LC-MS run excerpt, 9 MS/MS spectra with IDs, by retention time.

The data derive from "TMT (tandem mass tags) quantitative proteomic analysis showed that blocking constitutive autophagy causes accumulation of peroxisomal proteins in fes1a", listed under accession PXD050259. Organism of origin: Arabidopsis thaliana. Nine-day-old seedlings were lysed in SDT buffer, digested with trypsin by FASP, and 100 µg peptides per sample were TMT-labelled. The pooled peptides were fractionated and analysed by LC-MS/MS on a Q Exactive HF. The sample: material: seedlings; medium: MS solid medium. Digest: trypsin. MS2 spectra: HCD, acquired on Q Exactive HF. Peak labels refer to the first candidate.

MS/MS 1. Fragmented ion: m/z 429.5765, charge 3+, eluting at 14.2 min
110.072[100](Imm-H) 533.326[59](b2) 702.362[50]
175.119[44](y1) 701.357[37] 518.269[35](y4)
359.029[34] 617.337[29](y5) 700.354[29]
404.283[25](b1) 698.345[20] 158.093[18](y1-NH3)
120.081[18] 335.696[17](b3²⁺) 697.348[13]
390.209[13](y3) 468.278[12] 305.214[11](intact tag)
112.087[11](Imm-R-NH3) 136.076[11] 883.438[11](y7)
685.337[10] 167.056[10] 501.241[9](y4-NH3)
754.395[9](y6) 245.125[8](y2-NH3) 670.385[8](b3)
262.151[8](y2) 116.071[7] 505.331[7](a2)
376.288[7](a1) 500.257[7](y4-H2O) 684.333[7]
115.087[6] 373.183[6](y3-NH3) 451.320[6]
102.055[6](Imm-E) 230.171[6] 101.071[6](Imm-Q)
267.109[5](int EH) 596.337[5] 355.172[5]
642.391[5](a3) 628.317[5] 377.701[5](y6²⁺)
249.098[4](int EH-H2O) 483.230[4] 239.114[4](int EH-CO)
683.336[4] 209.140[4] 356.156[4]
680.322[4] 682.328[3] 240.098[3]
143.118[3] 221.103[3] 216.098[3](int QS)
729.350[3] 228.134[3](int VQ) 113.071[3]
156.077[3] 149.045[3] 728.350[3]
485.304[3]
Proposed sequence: (tmtpro)-VEHVQQSR - secure, 99%
Intensity explained: 59%
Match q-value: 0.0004
Order taken from the database: none

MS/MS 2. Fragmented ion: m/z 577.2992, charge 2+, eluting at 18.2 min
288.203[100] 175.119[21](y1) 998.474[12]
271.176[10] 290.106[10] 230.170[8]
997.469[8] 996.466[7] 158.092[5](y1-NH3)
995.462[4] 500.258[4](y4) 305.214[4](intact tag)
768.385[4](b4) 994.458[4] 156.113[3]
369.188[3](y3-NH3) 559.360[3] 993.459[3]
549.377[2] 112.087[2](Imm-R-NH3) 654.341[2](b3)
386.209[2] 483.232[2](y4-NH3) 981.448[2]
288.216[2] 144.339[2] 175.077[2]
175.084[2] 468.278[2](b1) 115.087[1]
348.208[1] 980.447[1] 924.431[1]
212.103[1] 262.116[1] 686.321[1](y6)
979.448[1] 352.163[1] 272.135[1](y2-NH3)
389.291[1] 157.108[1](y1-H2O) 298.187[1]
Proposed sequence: (tmtpro)-YGENPNR - probable, 95%
Intensity explained: 21%
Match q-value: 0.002
Order taken from the database: G2-E3, P5-N6

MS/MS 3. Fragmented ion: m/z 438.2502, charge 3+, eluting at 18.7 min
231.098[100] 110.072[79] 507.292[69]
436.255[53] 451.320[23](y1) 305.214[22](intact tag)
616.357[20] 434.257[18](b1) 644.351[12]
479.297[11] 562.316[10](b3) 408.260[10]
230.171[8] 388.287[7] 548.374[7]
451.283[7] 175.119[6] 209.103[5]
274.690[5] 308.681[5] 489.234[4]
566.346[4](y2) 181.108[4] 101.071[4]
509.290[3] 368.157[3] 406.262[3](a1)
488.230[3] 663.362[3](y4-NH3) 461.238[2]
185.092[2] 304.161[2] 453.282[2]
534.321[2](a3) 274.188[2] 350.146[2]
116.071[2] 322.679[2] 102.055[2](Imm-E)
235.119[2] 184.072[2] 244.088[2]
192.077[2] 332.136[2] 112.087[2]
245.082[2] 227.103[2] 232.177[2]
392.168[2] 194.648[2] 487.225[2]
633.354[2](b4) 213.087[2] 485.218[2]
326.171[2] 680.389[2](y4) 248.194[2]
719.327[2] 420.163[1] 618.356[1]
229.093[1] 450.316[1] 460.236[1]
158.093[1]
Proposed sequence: (tmtpro)-EAGAGGDK(tmtpro) - probable, 90%
Intensity explained: 16%
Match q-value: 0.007
Order taken from the database: A2-G3

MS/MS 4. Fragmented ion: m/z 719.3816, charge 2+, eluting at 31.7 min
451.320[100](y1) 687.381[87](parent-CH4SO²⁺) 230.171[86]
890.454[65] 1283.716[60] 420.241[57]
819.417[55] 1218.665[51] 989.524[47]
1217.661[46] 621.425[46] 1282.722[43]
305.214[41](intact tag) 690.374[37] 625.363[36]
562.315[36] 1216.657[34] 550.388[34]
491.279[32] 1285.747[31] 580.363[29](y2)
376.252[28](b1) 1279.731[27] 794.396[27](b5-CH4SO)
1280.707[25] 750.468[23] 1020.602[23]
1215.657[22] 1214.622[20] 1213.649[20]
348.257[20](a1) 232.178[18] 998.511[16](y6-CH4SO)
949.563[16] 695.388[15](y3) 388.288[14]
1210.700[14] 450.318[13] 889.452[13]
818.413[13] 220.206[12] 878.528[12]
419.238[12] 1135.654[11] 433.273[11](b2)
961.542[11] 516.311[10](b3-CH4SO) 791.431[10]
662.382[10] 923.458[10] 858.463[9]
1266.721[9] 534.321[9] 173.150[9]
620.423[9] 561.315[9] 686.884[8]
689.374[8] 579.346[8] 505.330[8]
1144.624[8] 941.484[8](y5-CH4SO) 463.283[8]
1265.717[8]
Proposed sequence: (tmtpro)-AGM(ox)YDEK(tmtpro) - probable, 90%
Intensity explained: 24%
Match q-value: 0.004
Order taken from the database: M3-Y4

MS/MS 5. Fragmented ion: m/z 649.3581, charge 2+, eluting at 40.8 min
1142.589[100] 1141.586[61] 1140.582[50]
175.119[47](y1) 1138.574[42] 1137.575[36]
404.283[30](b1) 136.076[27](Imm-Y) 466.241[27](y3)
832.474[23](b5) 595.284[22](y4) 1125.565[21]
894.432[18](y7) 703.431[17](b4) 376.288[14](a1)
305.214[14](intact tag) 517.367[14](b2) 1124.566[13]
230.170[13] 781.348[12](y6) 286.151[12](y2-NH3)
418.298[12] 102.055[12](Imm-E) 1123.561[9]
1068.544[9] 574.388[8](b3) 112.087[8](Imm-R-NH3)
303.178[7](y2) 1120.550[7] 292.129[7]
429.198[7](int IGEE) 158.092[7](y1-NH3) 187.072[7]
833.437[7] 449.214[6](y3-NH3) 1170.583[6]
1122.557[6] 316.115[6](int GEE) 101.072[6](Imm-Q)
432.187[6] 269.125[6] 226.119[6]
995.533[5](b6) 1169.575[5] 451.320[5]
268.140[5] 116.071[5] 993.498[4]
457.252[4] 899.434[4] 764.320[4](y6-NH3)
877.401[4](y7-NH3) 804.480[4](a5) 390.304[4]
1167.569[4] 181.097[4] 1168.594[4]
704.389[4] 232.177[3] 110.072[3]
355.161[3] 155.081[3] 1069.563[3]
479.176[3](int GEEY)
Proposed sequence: (tmtpro)-VIGEEYQR - secure, 99%
Intensity explained: 43%
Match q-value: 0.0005
Order taken from the database: none
Likely interfering peptide: (tmtpro)-VGGGEEIVGEQQPQGR/3 at m/z 648.68, with 457.252 -> y4, 704.389 -> b5, 833.437 -> b6, 899.434 -> y8

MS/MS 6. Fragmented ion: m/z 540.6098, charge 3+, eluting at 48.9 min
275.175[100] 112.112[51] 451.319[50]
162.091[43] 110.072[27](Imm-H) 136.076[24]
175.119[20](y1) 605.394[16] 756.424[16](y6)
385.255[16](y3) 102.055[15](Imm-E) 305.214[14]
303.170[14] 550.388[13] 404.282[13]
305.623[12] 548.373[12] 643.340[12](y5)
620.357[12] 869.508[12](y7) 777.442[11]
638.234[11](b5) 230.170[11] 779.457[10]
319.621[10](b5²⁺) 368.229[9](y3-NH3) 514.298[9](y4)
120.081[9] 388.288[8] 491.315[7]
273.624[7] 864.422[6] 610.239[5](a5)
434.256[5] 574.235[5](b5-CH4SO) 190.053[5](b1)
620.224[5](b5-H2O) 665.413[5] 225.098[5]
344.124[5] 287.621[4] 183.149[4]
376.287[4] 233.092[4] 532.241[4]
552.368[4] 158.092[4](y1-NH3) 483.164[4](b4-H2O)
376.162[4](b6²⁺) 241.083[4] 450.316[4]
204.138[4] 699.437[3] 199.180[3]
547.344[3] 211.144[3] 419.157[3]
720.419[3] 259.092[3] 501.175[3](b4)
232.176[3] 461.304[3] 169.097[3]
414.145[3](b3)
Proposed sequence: (ac)-M(ox)HSSHLLLEEPIR - secure, 99%
Intensity explained: 27%
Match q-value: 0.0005
Order taken from the database: H2-S3, P11-I12

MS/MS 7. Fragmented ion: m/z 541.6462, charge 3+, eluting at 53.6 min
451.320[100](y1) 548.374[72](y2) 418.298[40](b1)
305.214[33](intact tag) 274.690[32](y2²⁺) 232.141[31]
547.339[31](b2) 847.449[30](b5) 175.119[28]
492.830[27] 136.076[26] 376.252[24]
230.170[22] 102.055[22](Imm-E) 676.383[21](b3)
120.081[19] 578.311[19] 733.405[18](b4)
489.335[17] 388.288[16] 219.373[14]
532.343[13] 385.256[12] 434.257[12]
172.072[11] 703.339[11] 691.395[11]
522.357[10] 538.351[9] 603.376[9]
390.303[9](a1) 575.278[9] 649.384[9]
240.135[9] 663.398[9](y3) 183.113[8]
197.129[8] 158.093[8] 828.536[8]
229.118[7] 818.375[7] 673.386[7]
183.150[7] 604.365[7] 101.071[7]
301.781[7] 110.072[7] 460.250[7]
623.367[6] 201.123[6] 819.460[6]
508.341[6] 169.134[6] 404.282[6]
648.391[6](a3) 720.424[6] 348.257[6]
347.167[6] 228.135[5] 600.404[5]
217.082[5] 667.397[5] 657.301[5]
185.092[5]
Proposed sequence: (tmtpro)-LEEGNLDPK(tmtpro) - secure, 99%
Intensity explained: 44%
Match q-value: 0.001
Order taken from the database: none

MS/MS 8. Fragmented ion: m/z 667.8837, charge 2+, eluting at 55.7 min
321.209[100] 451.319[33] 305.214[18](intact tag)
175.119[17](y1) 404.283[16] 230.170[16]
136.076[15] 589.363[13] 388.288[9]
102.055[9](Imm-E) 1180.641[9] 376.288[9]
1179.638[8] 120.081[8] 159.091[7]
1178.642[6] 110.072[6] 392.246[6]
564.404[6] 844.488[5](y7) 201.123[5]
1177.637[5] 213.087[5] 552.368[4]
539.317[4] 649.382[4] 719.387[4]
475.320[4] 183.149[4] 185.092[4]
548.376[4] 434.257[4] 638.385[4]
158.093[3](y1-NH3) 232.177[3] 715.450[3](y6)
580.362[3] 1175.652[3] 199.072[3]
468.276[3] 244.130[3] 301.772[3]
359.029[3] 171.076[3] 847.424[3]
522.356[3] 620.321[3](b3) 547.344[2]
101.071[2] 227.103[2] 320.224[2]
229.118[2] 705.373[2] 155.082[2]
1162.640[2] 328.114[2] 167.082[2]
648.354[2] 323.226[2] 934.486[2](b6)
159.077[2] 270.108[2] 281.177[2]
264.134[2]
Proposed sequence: (tmtpro)-ADEISNIIR - probable, 90%
Intensity explained: 14%
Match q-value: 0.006
Species: Arabidopsis thaliana
Order taken from the database: A1-D2, I4-N6

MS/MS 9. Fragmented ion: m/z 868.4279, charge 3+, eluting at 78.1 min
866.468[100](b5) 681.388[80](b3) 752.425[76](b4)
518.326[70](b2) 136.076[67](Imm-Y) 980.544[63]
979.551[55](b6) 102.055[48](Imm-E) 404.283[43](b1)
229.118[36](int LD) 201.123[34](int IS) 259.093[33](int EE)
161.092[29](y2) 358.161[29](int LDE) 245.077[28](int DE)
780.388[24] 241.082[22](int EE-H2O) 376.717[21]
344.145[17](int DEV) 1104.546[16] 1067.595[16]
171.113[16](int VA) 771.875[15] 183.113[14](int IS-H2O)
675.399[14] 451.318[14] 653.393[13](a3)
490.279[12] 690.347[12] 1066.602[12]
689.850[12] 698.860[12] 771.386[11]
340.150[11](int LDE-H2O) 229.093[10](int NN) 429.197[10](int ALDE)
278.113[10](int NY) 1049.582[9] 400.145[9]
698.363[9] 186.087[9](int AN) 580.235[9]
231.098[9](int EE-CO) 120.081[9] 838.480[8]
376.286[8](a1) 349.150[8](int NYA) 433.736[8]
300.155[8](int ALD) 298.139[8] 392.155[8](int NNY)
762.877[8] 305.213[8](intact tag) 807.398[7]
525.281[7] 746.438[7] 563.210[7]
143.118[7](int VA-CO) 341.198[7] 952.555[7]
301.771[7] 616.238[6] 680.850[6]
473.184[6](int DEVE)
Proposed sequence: (tmtpro)-VNYANISTNNYALDEVEEVAA - probable, 90%
Intensity explained: 70%
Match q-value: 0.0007
Order taken from the database: S7-V19